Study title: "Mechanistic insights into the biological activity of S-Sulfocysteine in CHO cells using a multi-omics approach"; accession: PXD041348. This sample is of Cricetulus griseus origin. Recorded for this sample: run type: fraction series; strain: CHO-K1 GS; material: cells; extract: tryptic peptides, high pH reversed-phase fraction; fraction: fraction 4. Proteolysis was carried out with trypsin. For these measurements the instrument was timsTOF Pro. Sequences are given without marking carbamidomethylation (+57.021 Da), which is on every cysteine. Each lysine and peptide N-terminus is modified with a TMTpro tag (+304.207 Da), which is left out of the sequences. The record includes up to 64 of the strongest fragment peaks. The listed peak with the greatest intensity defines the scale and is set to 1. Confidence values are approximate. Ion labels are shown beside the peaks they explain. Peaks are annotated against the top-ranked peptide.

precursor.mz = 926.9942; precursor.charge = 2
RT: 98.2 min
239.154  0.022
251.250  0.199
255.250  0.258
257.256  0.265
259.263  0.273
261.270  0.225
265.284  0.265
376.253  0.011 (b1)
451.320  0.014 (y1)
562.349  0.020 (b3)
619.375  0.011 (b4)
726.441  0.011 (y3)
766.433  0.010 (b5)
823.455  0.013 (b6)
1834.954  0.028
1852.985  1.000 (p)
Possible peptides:
#1 ASVGFGGSCFQK (confidence 90%)
Mods: only the fixed ones; Error: -3.2 ppm; Matched intensity: 42%; Backbone bonds with an ion: 7 of 11; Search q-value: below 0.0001; Neutral mass: 1851.974 Da; Residues the ladder does not order: S2-V3, G7-C9, F10-Q11